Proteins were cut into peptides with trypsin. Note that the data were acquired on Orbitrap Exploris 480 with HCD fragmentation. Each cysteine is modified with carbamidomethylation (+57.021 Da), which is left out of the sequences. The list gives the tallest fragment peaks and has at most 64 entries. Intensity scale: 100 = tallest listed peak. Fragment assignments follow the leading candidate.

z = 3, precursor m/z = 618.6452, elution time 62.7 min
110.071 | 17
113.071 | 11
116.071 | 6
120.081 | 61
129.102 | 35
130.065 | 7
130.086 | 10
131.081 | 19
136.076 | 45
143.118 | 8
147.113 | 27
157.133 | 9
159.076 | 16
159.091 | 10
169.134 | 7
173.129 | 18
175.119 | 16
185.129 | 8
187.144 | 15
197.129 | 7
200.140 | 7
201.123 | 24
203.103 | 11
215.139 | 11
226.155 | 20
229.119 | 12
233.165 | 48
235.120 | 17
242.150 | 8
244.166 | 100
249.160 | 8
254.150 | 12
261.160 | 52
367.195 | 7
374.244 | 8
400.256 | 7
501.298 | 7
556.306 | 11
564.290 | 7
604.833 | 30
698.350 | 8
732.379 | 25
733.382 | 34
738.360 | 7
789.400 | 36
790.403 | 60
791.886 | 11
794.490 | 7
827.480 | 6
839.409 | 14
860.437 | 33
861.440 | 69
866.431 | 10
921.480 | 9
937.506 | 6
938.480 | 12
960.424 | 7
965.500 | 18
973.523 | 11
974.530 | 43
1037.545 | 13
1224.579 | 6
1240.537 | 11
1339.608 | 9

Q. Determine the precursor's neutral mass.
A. 1852.914 Da; that is (m/z − 1.00728) times 3.

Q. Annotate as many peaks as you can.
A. y1 at 147.113 | y2 at 244.166 | y4 at 400.256 | y7 at 827.480 | y9^2 at 556.306 | y10^2 at 604.833 | y14^2 at 791.886 | b2 at 159.076 | y1-H2O at 129.102 | y1-NH3 at 130.086 | y2-H2O at 226.155 | b3-H2O at 254.150 | a2 at 131.081 | immonium H at 110.071 | immonium F at 120.081 | immonium W at 159.091

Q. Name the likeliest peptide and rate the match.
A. GTIDGSDPHFQWLGVPK (confidence 0.99)

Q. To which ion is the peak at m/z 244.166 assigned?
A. Ion: y2. m/z: 244.166. Corresponds to the last 2 residues (PK), charge 1+.